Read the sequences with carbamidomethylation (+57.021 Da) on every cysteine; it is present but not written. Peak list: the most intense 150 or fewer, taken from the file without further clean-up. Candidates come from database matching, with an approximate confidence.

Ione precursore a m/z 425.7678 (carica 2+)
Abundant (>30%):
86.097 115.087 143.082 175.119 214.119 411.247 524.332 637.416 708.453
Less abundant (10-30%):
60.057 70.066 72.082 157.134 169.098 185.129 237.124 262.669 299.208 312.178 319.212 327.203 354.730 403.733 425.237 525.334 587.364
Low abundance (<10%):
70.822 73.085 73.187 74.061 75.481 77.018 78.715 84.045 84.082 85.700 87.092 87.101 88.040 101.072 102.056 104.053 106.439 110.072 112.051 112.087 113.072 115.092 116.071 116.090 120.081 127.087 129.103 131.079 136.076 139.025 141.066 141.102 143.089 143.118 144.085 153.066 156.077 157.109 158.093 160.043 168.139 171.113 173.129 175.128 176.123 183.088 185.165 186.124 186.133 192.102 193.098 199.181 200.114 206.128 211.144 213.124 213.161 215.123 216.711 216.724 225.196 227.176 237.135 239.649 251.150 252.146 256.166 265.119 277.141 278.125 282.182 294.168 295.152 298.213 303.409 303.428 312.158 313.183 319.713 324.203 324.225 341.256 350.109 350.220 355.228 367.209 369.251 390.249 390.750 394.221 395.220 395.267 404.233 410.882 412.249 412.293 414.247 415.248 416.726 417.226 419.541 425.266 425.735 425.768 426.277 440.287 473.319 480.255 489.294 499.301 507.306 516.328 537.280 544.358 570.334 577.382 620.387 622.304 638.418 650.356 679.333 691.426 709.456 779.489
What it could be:
#1 AAALLVHR | firm
Mods: none
Chemical formula: C38H67N13O9
Cleavages seen: 7 of 7
Protein match: UDP-3-O-acylglucosamine N-acyltransferase (lpxD, A0A0S4KVY2)
Position in protein: 62-69
Protein's organism: Candidatus Nitrospira
Measured neutral mass: 849.521 Da
Peak assignments:
m/z 72.082: V immonium
m/z 73.085: V immonium isotope
m/z 86.097: L/I immonium
m/z 87.101: L/I immonium isotope
m/z 110.072: H immonium
m/z 112.087: R-NH3 immonium
m/z 115.087: a2
m/z 116.090: a2 isotope
m/z 143.082: b2
m/z 144.085: b2 isotope
m/z 157.109: y1-H2O
m/z 157.134: AL-CO internal
m/z 158.093: y1-NH3
m/z 175.119: y1
m/z 176.123: y1 isotope
m/z 185.129: AL internal
m/z 185.165: LV-CO internal
m/z 186.124: a3
m/z 186.133: AL internal isotope
m/z 199.181: LL-CO internal
m/z 213.161: LV internal
m/z 214.119: b3
m/z 215.123: b3 isotope
m/z 227.176: LL internal
m/z 237.135: VH internal
m/z 256.166: AAL internal
m/z 262.669: y4++
m/z 294.168: y2-H2O
m/z 295.152: y2-NH3
m/z 298.213: ALL internal
m/z 299.208: a4
m/z 312.178: y2
m/z 313.183: y2 isotope
m/z 319.212: y5++
m/z 319.713: y5++ isotope
m/z 327.203: b4
m/z 350.220: LVH internal
m/z 354.730: y6++
m/z 355.228: y6++ isotope
m/z 369.251: AALL internal
m/z 390.249: y7++
m/z 390.750: y7++ isotope
m/z 394.221: y3-NH3
m/z 411.247: y3
m/z 412.249: y3 isotope
m/z 412.293: a5
m/z 425.768: precursor++
m/z 440.287: b5
m/z 507.306: y4-NH3
m/z 524.332: y4
m/z 525.334: y4 isotope
m/z 620.387: y5-NH3
m/z 637.416: y5
m/z 638.418: y5 isotope
m/z 691.426: y6-NH3
m/z 708.453: y6
m/z 709.456: y6 isotope
m/z 779.489: y7

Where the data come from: The material is from Candidatus Nitrospira inopinata. The digestion used trypsin. MS2 spectra: HCD, acquired on Q Exactive HF.